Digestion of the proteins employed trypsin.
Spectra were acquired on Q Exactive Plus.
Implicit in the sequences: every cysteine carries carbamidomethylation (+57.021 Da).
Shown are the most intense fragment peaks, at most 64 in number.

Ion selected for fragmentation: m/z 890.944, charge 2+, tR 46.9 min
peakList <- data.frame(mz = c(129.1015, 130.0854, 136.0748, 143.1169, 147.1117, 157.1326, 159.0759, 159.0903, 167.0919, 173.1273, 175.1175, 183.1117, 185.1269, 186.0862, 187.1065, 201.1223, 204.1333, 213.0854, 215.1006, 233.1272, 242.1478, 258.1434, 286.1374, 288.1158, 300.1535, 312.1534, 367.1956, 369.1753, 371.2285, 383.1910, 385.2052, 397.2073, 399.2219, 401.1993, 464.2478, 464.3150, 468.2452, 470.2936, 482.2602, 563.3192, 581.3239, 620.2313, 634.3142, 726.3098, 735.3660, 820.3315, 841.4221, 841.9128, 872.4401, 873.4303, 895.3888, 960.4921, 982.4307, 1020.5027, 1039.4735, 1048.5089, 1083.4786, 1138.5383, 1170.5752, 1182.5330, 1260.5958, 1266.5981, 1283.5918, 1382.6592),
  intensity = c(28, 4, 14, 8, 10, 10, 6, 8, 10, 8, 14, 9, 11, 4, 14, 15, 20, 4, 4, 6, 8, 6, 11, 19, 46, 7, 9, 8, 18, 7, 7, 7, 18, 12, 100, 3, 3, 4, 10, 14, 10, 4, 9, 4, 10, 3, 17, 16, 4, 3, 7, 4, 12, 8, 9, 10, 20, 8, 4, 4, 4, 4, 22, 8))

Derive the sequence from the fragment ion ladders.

The precursor m/z of 890.944 at charge 2+ translates to a neutral mass of 1779.873 Da.

y ions in order from the C-terminus, measured from water plus a proton (19.018):
y1 147.1117: +128.0939 = K
y2 204.1333: +57.0216 = G
y3 367.1956: +163.0623 = Y
y4 464.2478: +97.0522 = P
y5 563.3192: +99.0714 = V
y7 735.3660: +172.0468 = a gap that fits D + G (order open)
y8 895.3888: +160.0228 = C(+57.02)
y9 982.4307: +87.0419 = S
y10 1083.4786: +101.0479 = T
y11 1182.5330: +99.0544 = V
y12 1283.5918: +101.0588 = T
y13 1382.6592: +99.0674 = V
Intact peptide (MH+) less the final y ion: 398.22 = residues not identified by this step

Starting from a proton (1.007), the b series reads from the N-terminus:
b2 185.1269: +184.1196 = a gap that fits A + L/I (order open)
b3 300.1535: +115.0266 = D
b4 399.2219: +99.0684 = V

Combined: <gap 184.1196>DVVTVTSC<gap 172.0468>VPYGK. These steps give only the mass of each gap.

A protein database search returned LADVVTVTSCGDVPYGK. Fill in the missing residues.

The gap of 184.1196 is LA, calculated 184.121.
The gap of 172.0468 is GD, calculated 172.048.
The whole peptide comes to 1779.871 Da, against 1779.873 measured.

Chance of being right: 0.99
Ion assignments: 147.11 = y_1 +K; 204.13 = y_2 +G; 367.20 = y_3 +Y; 464.25 = y_4 +P; 563.32 = y_5 +V; 735.37 = y_7 +GD; 895.39 = y_8 +C; 982.43 = y_9 +S; 1083.48 = y_10 +T; 1182.53 = y_11 +V; 1283.59 = y_12 +T; 1382.66 = y_13 +V; 185.13 = b_2 +LA; 300.15 = b_3 +D; 399.22 = b_4 +V; 129.10 = y_1-18; 130.09 = y_1-17; 187.11 = y_2-17; 581.32 = b_6-18; 157.13 = a_2; 371.23 = a_4; 173.13 = internal-VT-28; 183.11 = internal-VT-18; 201.12 = internal-VT; 215.10 = internal-DV; 286.14 = internal-ADV; 312.15 = internal-DVP; 369.18 = internal-GDVP; 385.21 = internal-ADVV; 136.07 = Imm-Y